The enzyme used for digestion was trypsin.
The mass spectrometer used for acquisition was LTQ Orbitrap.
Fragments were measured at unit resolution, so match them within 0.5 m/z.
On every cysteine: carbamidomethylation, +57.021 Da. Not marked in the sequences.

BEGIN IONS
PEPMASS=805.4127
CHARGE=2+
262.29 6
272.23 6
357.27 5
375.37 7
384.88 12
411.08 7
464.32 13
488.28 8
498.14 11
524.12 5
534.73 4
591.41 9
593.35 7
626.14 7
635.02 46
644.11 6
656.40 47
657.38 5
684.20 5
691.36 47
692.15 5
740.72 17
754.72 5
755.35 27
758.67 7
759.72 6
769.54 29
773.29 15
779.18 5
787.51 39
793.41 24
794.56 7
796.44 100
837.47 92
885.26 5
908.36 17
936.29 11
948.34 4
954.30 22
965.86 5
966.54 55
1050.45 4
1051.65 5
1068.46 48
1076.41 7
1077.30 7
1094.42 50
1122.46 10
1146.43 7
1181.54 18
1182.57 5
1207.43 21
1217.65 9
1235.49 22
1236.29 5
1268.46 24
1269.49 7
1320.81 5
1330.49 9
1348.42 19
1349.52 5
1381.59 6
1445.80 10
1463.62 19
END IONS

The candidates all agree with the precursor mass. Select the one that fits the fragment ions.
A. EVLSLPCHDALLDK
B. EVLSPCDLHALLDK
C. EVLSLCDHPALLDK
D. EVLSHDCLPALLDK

Answer C: EVLSLCDHPALLDK. Matched b and y ions per candidate: 18 for A, 15 for B, 21 for C and 19 for D.

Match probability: 99%
Peak assignments: 488.28 y4, 656.40 y6, 793.41 y7, 908.36 y8, 1068.46 y9, 534.73 y9(2+), 1181.54 y10, 591.41 y10(2+), 1268.46 y11, 635.02 y11(2+), 1381.59 y12, 691.36 y12(2+), 740.72 y13(2+), 954.30 b8, 1122.46 b10, 1235.49 b11, 1463.62 b13, 1050.45 y9-H2O, 411.08 b4-H2O, 524.12 b5-H2O, 684.20 b6-H2O, 936.29 b8-H2O, 1217.65 b11-H2O, 1330.49 b12-H2O, 1094.42 a10, 796.44 parent-H2O(2+), 657.38 y6+i, 794.56 y7+i, 1182.57 y10+i, 1269.49 y11+i